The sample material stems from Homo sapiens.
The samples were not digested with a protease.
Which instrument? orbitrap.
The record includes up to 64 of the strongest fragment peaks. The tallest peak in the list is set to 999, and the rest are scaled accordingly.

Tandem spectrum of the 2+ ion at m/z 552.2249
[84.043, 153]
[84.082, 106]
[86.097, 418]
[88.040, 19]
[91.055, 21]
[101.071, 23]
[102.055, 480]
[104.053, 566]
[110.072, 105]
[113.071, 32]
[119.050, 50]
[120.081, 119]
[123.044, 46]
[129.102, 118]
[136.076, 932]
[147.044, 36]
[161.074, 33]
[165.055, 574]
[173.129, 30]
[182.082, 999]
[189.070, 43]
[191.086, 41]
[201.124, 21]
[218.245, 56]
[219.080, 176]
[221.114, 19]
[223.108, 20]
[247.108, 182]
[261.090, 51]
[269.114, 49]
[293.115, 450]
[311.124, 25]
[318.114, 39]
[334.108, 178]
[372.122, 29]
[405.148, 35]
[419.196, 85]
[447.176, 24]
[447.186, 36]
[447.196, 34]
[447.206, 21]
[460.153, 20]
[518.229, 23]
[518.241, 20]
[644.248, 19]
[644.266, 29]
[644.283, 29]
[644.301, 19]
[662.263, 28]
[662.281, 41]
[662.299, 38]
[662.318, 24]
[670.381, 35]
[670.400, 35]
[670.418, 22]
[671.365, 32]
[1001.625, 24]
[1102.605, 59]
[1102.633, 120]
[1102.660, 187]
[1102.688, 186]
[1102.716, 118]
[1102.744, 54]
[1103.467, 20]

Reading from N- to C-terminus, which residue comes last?
Tyrosine, symbol Y.

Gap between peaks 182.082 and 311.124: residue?
With a residue mass of 129.043, glutamate (E) matches the gap of 129.042.

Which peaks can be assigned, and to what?
182.082: y1 +Y, 311.124: y2 +E, 219.080: b2 +M(+15.99)A, 334.108: b3 +D, 518.229: b5 +IA, 662.281: b7 +SG, 293.115: y2-18, 644.266: b7-18, 191.086: a2, 161.074: internal-GM-28, 189.070: internal-GM, 261.090: internal-ME, 318.114: internal-GME, 405.148: internal-SGME, 86.097: imm L/I, 88.040: imm D, 102.055: imm E, 104.053: imm M, 136.076: imm Y

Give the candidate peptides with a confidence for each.
M(+15.99)ADIASGMEY - 0.99

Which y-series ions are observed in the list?
y1 and y2.

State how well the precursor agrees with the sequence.
By calculation the m/z is 552.2228, which means an error of +3.8 ppm.